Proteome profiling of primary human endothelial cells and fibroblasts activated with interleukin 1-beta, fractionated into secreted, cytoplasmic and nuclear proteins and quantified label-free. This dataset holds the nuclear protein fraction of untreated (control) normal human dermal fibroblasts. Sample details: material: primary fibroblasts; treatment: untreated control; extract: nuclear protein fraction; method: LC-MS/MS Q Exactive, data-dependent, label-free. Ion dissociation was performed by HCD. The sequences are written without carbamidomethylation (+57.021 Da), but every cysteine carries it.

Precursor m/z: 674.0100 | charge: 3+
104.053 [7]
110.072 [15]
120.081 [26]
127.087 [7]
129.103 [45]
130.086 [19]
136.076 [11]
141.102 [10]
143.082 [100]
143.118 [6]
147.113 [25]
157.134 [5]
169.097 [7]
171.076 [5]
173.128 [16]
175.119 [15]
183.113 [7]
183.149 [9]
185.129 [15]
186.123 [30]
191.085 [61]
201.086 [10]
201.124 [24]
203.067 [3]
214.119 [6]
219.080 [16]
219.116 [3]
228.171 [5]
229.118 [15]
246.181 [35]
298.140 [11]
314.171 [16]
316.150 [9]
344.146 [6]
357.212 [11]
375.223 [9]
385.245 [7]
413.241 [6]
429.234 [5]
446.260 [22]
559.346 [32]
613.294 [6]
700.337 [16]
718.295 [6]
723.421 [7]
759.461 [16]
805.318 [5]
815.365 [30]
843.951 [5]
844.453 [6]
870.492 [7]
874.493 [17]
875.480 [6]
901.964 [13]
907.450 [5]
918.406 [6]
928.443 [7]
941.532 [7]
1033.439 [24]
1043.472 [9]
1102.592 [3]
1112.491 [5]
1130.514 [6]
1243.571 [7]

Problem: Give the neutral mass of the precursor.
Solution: 2019.008 Da, where the mass equals 3 times (m/z − 1.00728).

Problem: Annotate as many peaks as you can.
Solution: 147.113 = y1 +K | 246.181 = y2 +V | 375.223 = y3 +E | 446.260 = y4 +A | 559.346 = y5 +I | 759.461 = y7 +SI | 874.493 = y8 +D | 1102.592 = y10 +DL | 843.951 = y15++ | 219.080 = b2 +SM | 718.295 = b6 | 805.318 = b7 +S | 918.406 = b8 +L | 1033.439 = b9 +D | 129.103 = y1-H2O | 130.086 = y1-NH3 | 228.171 = y2-H2O | 357.212 = y3-H2O | 429.234 = y4-NH3 | 928.443 = b17-H2O++ | 191.085 = a2 | 298.140 = internal SLD-H2O | 314.171 = internal IAE | 316.150 = internal SLD | 344.146 = internal DLD | 385.245 = internal SIIA | 413.241 = internal IAEV | 104.053 = imm(M) | 844.453 = y15++ isotope

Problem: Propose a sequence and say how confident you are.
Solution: SMDNNRSLDLDSIIAEVK [90%]